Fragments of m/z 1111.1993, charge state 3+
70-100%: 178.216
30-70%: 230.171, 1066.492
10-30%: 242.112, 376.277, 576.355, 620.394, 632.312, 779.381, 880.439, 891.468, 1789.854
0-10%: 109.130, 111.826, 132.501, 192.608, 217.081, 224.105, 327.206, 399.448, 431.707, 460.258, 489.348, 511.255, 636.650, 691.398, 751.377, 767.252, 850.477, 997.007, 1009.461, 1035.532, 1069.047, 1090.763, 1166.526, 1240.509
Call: [TMT6plex]-EEGSFTEGLSEASLPSGLM[Oxidation]EGSAEDAEK[TMT6plex] [0.90]
Calculated mass: 3330.5703 Da; Cleavages seen: 9 of 27; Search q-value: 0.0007; From protein: Caveolae-associated protein 2 (Cavin2, Q63918); Location: 324-351; Observed mass: 3330.576 Da; Residues whose order the peaks leave open: E1-S4, L9-E20, G21-S22, A23-D25, A26-E27
Peaks accounted for:
mz,ion
224.105,internal PSG-H2O
230.171,whole tag
242.112,internal PSG
376.277,y1
460.258,a2
576.355,y3
632.312,b4
779.381,b5
880.439,b6
891.468,y6
1009.461,b7
1035.532,y8
1066.492,b8

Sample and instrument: The sample was sourced from Mus musculus. Recorded for this sample: run type: fraction series; material: tibialis anterior muscle. Digested with trypsin. The mass spectrometer used was LTQ Orbitrap Elite, with HCD as the fragmentation method.